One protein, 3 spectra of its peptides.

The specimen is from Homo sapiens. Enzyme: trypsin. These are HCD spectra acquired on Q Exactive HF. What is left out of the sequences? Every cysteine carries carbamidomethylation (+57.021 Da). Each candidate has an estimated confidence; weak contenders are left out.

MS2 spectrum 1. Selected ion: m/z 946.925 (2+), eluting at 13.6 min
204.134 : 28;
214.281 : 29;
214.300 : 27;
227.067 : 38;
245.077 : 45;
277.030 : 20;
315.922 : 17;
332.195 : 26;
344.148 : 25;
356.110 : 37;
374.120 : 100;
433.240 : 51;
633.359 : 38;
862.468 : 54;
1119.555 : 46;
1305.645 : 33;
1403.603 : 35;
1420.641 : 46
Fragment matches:
204.134 y2 +GK
332.195 y3 +Q
433.240 y4 +T
633.359 y5 +K(+72.02)
862.468 y7 +TQ
1119.555 y9 +EQ
1305.645 y11 +GE
1420.641 y12 +D
245.077 b2 +ED
374.120 b3 +E
1403.603 y12-17
227.067 b2-18
356.110 b3-18
344.148 int DEV
Sequences that fit:
  EDEVDGEEQTQK(+72.02)TQGK - fairly confident

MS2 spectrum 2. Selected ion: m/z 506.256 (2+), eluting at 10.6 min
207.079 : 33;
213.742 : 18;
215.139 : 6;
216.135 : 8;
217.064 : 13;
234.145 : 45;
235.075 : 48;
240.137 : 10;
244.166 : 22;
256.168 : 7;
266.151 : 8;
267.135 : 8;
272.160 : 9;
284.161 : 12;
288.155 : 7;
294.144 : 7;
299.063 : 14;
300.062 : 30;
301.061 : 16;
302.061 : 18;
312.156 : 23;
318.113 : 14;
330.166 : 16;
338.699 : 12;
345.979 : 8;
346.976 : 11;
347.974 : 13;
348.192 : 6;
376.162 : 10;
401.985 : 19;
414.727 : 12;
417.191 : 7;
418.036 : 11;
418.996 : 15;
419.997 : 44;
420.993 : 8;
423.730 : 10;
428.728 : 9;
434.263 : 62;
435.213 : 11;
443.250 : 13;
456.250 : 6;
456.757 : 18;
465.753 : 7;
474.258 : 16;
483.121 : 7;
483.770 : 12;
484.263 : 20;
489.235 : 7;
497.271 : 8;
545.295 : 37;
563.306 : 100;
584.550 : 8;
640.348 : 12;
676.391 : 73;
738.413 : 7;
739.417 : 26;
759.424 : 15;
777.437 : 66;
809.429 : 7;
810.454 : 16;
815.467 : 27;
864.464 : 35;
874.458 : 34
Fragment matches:
234.145 y2 +SK
434.263 y3 +K(+72.02)
563.306 y4 +E
676.391 y5 +L
338.699 y5^2
777.437 y6 +T
864.464 y7 +S
235.075 b2 +M(+15.99)S
216.135 y2-18
545.295 y4-18
759.424 y6-18
423.730 y7-18^2
217.064 b2-18
318.113 b3-18
207.079 a2
474.258 prec-64^2
215.139 int TL
288.155 int K(+72.02)S
312.156 int EK(+72.02)-18
330.166 int EK(+72.02)
443.250 int LEK(+72.02)
Sequences that fit:
  M(+15.99)STLEK(+72.02)SK - fairly confident

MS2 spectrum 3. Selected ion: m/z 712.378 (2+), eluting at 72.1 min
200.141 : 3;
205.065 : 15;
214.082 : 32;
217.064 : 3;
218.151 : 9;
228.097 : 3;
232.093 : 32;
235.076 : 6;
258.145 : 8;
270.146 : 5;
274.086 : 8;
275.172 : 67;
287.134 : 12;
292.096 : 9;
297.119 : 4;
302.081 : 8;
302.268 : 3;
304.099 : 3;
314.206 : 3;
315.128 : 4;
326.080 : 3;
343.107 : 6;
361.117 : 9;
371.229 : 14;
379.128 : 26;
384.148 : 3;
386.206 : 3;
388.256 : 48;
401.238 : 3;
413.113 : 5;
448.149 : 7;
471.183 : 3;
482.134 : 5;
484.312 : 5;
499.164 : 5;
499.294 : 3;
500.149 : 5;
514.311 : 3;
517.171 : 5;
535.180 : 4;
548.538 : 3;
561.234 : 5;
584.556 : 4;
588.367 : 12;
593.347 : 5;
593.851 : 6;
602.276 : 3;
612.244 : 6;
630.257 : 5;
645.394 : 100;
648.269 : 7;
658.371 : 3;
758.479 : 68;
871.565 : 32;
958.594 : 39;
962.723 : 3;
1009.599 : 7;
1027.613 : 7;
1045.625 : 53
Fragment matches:
218.151 y2 +AK
275.172 y3 +G
388.256 y4 +I
588.367 y5 +K(+72.02)
645.394 y6 +G
758.479 y7 +L
871.565 y8 +L
958.594 y9 +S
1045.625 y10 +S
232.093 b3 +SSG
379.128 b4 +M(+15.99)
200.141 y2-18
258.145 y3-17
371.229 y4-17
1027.613 y10-18
514.311 y10-18^2
214.082 b3-18
315.128 b4-64
361.117 b4-18
448.149 b5-18
535.180 b6-18
602.276 b7-64
648.269 b7-18
205.065 int GM(+15.99)
217.064 int M(+15.99)S-18
235.076 int M(+15.99)S
274.086 int SGM(+15.99)-18
292.096 int SGM(+15.99)
314.206 int K(+72.02)I
401.238 int SSLL
484.312 int LLGK(+72.02)
Sequences that fit:
  SSGM(+15.99)SSLLGK(+72.02)IGAK - fairly confident

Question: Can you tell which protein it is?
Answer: Craniofacial development protein 1 (CFDP1, Q9UEE9).

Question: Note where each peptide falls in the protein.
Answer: EDEVDGEEQTQKTQGK (36-51), SSGMSSLLGKIGAK (221-234), MSTLEKSK (238-245).

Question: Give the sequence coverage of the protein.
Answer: The sequence coverage is 38 of 299 residues, equal to 13%.